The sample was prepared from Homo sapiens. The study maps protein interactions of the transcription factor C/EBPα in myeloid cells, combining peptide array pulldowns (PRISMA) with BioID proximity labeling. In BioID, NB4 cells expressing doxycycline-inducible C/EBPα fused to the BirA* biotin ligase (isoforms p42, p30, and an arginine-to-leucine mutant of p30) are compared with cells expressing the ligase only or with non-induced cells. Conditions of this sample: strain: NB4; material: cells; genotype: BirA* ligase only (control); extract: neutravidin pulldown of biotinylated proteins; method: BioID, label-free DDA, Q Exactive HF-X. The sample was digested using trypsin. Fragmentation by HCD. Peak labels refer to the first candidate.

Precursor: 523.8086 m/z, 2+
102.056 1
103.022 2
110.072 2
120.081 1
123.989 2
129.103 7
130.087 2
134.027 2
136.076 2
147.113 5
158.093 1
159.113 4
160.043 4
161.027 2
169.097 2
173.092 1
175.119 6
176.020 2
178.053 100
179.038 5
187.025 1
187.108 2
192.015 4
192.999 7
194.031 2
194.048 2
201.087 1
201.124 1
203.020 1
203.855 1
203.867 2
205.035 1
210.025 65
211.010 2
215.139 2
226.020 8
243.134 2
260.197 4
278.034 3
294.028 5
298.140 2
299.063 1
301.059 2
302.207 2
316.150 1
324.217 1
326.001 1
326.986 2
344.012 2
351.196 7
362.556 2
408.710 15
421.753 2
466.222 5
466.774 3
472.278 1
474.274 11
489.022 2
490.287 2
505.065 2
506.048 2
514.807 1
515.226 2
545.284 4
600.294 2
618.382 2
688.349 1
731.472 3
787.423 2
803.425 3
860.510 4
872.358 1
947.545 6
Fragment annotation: 147.11 -> y1 +K | 260.20 -> y2 +L | 490.29 -> y4 +TE | 618.38 -> y5 +K | 731.47 -> y6 +L | 860.51 -> y7 +E | 947.55 -> y8 +S | 474.27 -> y8++ | 187.11 -> b2 +VS | 316.15 -> b3 +E | 787.42 -> b7 | 129.10 -> y1-H2O | 130.09 -> y1-NH3 | 472.28 -> y4-H2O | 421.75 -> y7-H2O++ | 169.10 -> b2-H2O | 298.14 -> b3-H2O | 159.11 -> a2 | 514.81 -> prec-H2O++ | 102.06 -> immonium E
Suggested sequence: VSELKTELK 90%
Modified residues: none; Error: +0.7 ppm; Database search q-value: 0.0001; Protein match: Myocardin-related transcription factor B (MRTFB, Q9ULH7); Location: 394-402; Taxon: Homo sapiens; Precursor neutral mass: 1045.603 Da; Residues the ladder does not order: T6-E7